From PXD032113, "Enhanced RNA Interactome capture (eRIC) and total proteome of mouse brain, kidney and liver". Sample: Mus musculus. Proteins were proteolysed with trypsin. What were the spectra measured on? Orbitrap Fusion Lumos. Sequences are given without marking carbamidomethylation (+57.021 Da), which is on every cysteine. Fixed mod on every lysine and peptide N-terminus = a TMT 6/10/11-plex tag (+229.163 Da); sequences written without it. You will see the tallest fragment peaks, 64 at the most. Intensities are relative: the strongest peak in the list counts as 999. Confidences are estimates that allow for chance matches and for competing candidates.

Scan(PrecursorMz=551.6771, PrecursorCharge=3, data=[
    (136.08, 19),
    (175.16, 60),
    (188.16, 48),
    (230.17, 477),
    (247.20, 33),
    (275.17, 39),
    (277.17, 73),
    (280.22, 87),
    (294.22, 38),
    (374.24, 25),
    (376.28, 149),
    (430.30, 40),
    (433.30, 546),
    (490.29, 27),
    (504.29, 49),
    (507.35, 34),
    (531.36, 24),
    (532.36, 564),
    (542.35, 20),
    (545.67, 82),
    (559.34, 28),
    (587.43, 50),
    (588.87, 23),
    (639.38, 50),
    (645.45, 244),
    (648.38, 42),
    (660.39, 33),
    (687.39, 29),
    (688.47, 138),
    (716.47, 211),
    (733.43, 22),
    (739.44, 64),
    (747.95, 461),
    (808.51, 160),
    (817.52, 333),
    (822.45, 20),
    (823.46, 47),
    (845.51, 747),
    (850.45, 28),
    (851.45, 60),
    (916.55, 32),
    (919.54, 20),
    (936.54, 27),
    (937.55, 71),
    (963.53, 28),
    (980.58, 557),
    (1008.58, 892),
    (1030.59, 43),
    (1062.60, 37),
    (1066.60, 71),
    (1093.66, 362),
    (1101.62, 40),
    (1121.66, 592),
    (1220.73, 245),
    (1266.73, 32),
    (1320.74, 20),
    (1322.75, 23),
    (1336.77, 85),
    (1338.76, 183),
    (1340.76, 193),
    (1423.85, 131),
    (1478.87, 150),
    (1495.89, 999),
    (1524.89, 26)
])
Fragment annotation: 1008.58 [b4], 845.51 [b3], 1121.66 [b5], 532.36 [y3], 980.58 [a4], 433.30 [y2], 230.17 [tag ion], 1093.66 [a5], 817.52 [a3], 1220.73 [b6], 645.45 [y4], 716.47 [b2], 808.51 [y5], 376.28 [y1], 688.47 [a2], 545.67 [prec-H2O 3+], 937.55 [y6], 1066.60 [y7], 639.38 [b7 2+], 587.43 [b1], 294.22 [b1 2+], 919.54 [y6-H2O], 136.08 [imm(Y)]
Plausible peptides:
- KEEYIVGK: 0.99
PTMs: only the fixed ones | Formula: C68[13C]12H132N13[15N]3O20 | Monoisotopic mass: 1652.0117 Da | Precursor mass error: -1.4 ppm | Matched intensity: 66% | Cleavages seen: 7 of 7 | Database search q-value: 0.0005 | Protein match: A-kinase anchor protein 1, mitochondrial (Akap1, O08715) | Location: 248-255 | Species: Mus musculus | Precursor neutral mass: 1652.009 Da | Residues the ladder does not order: none